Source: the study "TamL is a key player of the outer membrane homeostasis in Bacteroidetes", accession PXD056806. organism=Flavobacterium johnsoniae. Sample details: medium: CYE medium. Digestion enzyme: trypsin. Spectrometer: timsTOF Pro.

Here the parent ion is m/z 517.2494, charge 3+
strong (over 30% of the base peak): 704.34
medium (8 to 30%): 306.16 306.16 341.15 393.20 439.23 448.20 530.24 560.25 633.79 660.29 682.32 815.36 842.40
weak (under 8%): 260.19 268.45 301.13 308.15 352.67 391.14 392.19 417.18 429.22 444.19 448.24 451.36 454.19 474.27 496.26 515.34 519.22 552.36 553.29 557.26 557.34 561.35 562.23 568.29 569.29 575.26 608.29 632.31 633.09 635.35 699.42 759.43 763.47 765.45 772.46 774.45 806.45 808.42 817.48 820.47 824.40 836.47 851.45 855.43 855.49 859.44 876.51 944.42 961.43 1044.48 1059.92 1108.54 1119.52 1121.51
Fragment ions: y2 = 306.16 | y6 2+ = 352.67 | internal PFF = 392.19 | y9 2+ = 560.25 | y10 2+ = 633.79 | internal PFFMH = 660.29 | y11 2+ = 682.32 | y6 = 704.34 | y9 = 1119.52
Match: SVPFFMHPVSDMR
Estimated confidence: 0.60
Neutral mass: 1548.726 Da